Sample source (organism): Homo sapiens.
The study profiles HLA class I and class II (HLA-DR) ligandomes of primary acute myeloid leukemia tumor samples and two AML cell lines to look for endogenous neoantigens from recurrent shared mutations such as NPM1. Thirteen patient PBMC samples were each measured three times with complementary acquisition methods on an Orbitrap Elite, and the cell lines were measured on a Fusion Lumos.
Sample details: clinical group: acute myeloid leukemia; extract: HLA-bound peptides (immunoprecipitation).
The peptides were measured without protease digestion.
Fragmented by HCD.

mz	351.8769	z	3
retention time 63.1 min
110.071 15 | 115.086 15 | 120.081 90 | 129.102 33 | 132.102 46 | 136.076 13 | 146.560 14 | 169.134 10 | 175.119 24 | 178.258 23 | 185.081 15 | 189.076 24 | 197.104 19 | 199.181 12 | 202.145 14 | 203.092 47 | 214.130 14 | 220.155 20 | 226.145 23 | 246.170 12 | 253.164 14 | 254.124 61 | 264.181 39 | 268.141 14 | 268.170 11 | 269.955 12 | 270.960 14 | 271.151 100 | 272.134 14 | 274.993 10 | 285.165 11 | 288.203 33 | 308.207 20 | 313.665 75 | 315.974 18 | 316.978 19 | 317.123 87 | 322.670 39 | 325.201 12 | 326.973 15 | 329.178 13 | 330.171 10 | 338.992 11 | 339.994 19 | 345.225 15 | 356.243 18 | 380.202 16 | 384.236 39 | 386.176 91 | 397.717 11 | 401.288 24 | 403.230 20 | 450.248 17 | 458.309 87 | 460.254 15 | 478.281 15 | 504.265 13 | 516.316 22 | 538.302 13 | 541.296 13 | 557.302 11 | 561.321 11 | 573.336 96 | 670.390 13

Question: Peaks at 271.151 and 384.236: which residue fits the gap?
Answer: The two peaks differ by 113.085; this matches leucine or isoleucine (L/I), residue mass 113.084.

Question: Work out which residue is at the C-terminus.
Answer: Leucine or isoleucine, L/I.

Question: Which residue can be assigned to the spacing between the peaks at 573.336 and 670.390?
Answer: A gap of 97.054 fits proline (P), residue mass 97.053.

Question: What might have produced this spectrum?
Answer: {"NRLPGLRDL": "high, 99%"}

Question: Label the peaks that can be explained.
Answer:
132.102,y1
254.124,b2-NH3
271.151,b2
356.243,a3
384.236,b3
403.230,y3
516.316,y4
573.336,y5
670.390,y6

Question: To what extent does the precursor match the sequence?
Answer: The m/z should be 351.8770 in theory, so the error is -0.2 ppm.

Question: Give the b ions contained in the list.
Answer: b2 and b3.